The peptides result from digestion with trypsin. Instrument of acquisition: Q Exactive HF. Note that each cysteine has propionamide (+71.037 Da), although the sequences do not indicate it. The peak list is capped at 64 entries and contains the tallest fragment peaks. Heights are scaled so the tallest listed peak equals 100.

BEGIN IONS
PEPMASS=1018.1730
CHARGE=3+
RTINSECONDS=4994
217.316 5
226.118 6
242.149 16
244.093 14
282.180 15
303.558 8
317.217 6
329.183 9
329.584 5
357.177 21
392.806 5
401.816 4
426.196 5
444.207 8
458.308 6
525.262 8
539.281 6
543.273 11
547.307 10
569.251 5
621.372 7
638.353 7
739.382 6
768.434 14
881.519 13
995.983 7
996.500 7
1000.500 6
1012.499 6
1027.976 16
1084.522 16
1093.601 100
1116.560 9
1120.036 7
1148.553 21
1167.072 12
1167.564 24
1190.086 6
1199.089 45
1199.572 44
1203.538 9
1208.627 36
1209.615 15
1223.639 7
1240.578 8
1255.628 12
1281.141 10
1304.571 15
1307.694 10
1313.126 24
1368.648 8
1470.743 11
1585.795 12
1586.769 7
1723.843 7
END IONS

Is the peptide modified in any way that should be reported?
The answer is yes: oxidation on M13.

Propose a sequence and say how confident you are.
- VSIQDITGALGQM(ox)HDYVDPDIFYAVIR	0.99

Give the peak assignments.
1093.601 y9+, 1199.089 y21++, 1208.627 y10+, 1167.564 y21-CH4SO++ isotope, 1313.126 y23++, 1148.553 y20++, 357.177 internal-IQD, 242.149 internal-IQ, 1027.976 y17++, 1084.522 y18++, 282.180 b3-H2O+, 768.434 y6+, 244.093 internal-QD, 881.519 y7+, 1585.795 y13+, 1167.072 y21-CH4SO++, 1255.628 y22++, 1470.743 y12+, 543.273 b5+, 1307.694 y11+, 1281.141 y23-CH4SO++, 547.307 y9++, 329.183 internal-SIQ, 1116.560 y20-CH4SO++, 525.262 b5-H2O+, 1368.648 y24-NH3++, 444.207 internal-SIQD, 638.353 b6-H2O+, 995.983 y17-CH4SO++, 1120.036 y19++, 621.372 y5+, 458.308 y4+, 1012.499 p-NH3+++, 1190.086 y21-H2O++

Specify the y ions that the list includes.
y4, y5, y6, y7, y9, y10, y11, y12, y13, y17, y18, y19, y20, y21, y22 and y23.